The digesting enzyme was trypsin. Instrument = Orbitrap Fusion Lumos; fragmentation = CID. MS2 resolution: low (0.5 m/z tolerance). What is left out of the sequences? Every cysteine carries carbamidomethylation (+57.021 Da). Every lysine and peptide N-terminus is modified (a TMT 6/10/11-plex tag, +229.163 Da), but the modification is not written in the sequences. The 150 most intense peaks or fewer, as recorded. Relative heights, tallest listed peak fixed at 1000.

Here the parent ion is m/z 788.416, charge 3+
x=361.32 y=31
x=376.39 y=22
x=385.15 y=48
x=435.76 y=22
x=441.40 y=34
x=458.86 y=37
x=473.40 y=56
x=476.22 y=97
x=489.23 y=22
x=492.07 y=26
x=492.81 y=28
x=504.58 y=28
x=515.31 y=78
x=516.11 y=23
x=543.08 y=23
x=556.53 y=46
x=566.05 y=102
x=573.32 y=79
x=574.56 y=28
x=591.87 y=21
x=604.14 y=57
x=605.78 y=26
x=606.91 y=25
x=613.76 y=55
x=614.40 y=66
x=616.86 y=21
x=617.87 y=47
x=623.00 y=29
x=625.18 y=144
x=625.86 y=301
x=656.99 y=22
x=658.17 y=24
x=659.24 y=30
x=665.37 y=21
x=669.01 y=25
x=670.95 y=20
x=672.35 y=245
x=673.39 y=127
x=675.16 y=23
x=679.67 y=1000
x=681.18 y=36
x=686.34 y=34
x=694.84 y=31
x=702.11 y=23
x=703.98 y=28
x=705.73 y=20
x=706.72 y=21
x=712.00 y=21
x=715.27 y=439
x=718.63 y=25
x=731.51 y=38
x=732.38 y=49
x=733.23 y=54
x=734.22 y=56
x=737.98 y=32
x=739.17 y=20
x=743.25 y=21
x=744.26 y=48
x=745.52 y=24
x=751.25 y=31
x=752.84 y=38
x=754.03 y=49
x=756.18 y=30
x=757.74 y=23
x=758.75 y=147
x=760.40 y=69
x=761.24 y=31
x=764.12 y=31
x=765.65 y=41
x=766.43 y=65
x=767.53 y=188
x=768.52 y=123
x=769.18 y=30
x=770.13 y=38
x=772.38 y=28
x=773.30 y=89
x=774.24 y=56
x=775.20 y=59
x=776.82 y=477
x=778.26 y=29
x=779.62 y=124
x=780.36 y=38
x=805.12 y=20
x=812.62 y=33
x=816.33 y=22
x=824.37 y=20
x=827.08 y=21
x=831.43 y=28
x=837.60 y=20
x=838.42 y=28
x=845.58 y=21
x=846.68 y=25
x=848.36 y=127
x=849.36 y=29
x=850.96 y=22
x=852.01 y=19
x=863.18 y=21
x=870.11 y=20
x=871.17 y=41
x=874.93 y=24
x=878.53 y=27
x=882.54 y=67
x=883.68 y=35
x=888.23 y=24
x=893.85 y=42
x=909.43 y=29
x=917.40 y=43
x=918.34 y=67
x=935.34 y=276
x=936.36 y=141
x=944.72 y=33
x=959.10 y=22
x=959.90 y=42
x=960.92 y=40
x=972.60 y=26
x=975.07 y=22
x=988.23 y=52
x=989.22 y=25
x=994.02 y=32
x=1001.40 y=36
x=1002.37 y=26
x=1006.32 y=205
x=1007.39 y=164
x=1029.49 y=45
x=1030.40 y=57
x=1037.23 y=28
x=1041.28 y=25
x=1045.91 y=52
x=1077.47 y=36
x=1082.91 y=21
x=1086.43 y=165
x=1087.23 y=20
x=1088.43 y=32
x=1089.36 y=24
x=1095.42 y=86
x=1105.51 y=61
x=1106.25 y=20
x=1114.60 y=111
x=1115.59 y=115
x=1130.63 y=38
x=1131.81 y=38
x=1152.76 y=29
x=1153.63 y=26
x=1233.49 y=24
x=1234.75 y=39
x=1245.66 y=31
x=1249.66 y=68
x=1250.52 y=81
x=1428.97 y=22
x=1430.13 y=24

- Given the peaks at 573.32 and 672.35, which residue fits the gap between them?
  The gap equals 99.03 and corresponds to valine (V), which has a residue mass of 99.07.

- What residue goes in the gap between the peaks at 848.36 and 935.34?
  It works out to 86.98, which fits serine (S) (residue mass 87.03).

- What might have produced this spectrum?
  #1 TEIVPLFTNLASDEQDSVR (0.99)

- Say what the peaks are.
  476.22 -> y4; 566.05 -> b8(2+); 573.32 -> b3; 672.35 -> b4; 673.39 -> b4 isotope; 679.67 -> b10(2+); 715.27 -> b11(2+) or y6-H2O; 758.75 -> b12(2+); 848.36 -> y7; 849.36 -> y7 isotope; 882.54 -> b6; 883.68 -> b6 isotope; 935.34 -> y8; 936.36 -> y8 isotope; 1006.32 -> y9; 1007.39 -> y9 isotope; 1029.49 -> b7; 1095.42 -> b18(2+); 1130.63 -> b8; 1233.49 -> y11

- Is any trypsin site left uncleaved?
  No, none.